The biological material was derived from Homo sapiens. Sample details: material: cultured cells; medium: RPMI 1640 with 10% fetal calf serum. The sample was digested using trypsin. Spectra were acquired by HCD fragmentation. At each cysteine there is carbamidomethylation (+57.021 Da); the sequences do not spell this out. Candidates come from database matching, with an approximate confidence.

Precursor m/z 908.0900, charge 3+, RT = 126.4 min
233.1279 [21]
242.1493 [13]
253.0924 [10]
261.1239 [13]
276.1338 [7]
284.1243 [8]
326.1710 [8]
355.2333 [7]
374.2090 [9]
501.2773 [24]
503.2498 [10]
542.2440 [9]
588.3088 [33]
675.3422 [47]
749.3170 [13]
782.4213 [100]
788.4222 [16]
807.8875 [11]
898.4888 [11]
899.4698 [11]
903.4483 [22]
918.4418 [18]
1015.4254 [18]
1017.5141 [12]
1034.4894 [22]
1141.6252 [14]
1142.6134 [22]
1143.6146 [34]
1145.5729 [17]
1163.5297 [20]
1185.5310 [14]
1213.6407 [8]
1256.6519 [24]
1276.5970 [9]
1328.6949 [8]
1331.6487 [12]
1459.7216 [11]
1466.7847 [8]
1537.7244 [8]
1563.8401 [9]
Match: GIPVETDSEEQPYLEMDLSSPQTR via the M+1 peak (fairly confident)
Chemical formula: C115H181N29O45S
Backbone bonds with an ion: 8 of 23
Species: Homo sapiens
Neutral mass: 2721.248 Da (M+1 peak)
Residues the ladder does not order: G1-Q11, P12-L14, P21-R24
Peak assignments: y6 675.3422, y5 588.3088, y4 501.2773, y9 1034.4894, y8 903.4483, y10 1163.5297, y7 788.4222, b11 1185.5310, internal PYLEMD 749.3170, internal PYLE 503.2498, internal PVETD 542.2440, internal PYL 374.2090, internal PVE 326.1710